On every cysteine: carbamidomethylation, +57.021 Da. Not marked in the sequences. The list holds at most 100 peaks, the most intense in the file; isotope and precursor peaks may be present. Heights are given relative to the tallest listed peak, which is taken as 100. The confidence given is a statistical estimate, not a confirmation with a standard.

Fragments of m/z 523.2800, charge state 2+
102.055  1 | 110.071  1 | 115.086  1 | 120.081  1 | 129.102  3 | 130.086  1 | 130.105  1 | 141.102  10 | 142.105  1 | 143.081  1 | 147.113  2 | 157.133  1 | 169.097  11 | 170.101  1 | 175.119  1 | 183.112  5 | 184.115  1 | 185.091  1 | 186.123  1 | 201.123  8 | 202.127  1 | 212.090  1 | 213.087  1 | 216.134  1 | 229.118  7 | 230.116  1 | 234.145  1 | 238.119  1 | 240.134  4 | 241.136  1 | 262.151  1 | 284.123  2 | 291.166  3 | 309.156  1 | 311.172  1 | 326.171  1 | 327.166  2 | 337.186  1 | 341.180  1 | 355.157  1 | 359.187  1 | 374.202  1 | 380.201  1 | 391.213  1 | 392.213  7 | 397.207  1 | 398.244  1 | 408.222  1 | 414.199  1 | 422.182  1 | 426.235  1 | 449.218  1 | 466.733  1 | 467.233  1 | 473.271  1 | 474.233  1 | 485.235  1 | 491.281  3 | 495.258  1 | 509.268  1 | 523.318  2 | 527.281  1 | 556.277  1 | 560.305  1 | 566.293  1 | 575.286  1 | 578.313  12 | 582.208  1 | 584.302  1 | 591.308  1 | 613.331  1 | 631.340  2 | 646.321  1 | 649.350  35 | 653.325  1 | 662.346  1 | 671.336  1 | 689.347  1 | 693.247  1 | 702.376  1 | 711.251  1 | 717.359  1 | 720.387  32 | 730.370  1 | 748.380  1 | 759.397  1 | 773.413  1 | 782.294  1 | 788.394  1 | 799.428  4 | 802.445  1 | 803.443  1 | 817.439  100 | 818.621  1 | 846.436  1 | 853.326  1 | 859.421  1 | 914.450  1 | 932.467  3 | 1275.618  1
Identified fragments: y1 at 147.113 | y2 at 234.145 | y3 at 291.166 | y4 at 392.213 | y5 at 491.281 | y6 at 578.313 | y7 at 649.350 | y8 at 720.387 | y9 at 817.439 | y10 at 932.467 | y10 2+ at 466.733 | b2 at 229.118 | b3 at 326.171 | b4 at 397.207 | y1-H2O at 129.102 | y1-NH3 at 130.086 | y2-H2O at 216.134 | y4-H2O at 374.202 | y5-H2O at 473.271 | y6-H2O at 560.305 | y7-H2O at 631.340 | y8-H2O at 702.376 | y9-H2O at 799.428 | y10-H2O at 914.450 | a2 at 201.123 | internal-AA-CO at 115.086 | internal-PA-CO at 141.102 | internal-AA at 143.081 | internal-PA at 169.097 | internal-DP-CO at 185.091 | internal-DP at 213.087 | internal-PAA at 240.134 | internal-DPA at 284.123 | internal-PAAS at 327.166 | internal-PAASV at 426.235 | internal-PAASVT at 527.281 | y1-H2O isotope at 130.105 | internal-PA-CO isotope at 142.105 | internal-PA isotope at 170.101 | a2 isotope at 202.127 | internal-PAA isotope at 241.136
Candidate: LDPAASVTGSK
Confidence: high
Modifications: none; Precursor error: +0.3 ppm; Matched intensity: 89%; Bond coverage: 10 of 10; Measured neutral mass: 1044.545 Da; Order not shown by the fragments: none

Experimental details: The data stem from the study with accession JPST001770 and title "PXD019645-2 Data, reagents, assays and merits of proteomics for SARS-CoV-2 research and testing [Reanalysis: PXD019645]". Cell line proteomes, deep-scale with peptide fractionation; LC-MS/MS on an Orbitrap Fusion Lumos; reanalysed with MaxQuant. Proteolysis was carried out with trypsin. Instrument = Orbitrap Fusion Lumos.